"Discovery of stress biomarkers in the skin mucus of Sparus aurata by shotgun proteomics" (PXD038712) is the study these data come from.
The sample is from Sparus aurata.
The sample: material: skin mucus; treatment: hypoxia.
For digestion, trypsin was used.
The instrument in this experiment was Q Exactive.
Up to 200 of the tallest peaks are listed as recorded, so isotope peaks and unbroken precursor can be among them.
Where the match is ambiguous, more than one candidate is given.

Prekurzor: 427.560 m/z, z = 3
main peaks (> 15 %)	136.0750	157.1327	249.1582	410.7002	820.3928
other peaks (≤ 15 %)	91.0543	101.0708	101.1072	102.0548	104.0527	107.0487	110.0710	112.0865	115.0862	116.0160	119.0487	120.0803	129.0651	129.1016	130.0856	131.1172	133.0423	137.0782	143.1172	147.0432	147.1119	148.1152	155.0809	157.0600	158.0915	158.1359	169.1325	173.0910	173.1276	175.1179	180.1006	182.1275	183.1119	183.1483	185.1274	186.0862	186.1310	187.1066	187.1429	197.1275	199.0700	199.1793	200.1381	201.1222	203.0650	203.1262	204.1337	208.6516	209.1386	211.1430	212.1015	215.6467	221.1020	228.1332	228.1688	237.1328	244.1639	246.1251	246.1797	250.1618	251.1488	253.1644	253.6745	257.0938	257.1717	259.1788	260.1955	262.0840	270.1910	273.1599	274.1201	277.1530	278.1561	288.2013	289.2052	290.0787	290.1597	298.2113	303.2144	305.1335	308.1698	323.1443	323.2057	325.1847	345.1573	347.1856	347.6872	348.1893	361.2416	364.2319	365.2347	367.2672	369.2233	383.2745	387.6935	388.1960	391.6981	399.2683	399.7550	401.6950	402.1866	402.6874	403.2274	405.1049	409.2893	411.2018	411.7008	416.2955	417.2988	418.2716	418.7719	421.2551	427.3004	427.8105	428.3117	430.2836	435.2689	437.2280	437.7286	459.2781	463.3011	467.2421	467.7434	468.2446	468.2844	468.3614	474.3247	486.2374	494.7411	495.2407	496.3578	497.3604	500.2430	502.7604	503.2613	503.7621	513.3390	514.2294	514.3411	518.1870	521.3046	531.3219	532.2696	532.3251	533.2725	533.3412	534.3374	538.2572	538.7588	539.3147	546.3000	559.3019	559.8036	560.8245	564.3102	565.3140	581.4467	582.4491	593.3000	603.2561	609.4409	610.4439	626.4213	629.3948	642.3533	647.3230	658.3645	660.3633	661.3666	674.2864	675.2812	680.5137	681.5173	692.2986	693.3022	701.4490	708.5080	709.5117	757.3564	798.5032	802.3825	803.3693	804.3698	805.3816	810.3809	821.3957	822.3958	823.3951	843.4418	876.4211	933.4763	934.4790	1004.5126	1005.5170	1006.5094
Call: YLAIC(+57.02)EDLRK
Est. probability: 99%
PTMs: carbamidomethylation on C5
Chemical formula: C56H93N15O17S
Calculated mass: 1279.6595 Da
Matched intensity: 66%
Bond coverage: 9 of 9
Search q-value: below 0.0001
Species: Sparus aurata
Stretches of unproven order: none
Interpreted peaks: y1 = 147.1119; y2 = 303.2144; y3 = 416.2955; y3^2 = 208.6516; y4 = 531.3219; y5 = 660.3633; y6 = 820.3928; y6^2 = 410.7002; y7 = 933.4763; y7^2 = 467.2421; y8 = 1004.5126; y8^2 = 502.7604; y9^2 = 559.3019; b2 = 277.1530; b3 = 348.1893; y1-18 = 129.1016; y1-17 = 130.0856; y3-17 = 399.2683; y3-17^2 = 200.1381; y5-18 = 642.3533; y6-18 = 802.3825; y6-17 = 803.3693; y6-18^2 = 401.6950; y6-17^2 = 402.1866; a2 = 249.1582; int(LA-28) = 157.1327; int(LA) = 185.1274; int(IC(+57.02)-28) = 246.1251; int(C(+57.02)E-28) = 262.0840; int(LR) = 270.1910; int(IC(+57.02)) = 274.1201; int(C(+57.02)E) = 290.0787; int(LAI) = 298.2113; int(AIC(+57.02)) = 345.1573; int(C(+57.02)ED) = 405.1049; int(IC(+57.02)ED) = 518.1870; imm K = 101.1072; imm E = 102.0548; imm R-17 = 112.0865; imm C(cam) = 133.0423; imm Y = 136.0750; imm Y+i = 137.0782; y1+i = 148.1152; int(LA-28)+i = 158.1359; int(LA)+i = 186.1310; a2+i = 250.1618; b2+i = 278.1561; y6-17^2+i = 402.6874; y6^2+i = 411.2018; y6^2+2i = 411.7008; y3+i = 417.2988; y7^2+i = 467.7434; y7^2+2i = 468.2446; y8^2+i = 503.2613; y8^2+2i = 503.7621; y4+i = 532.3251; y9^2+i = 559.8036; y5+i = 661.3666; y6-17+i = 804.3698; y6+i = 821.3957; y6+2i = 822.3958; y6+3i = 823.3951; y7+i = 934.4790; y8+i = 1005.5170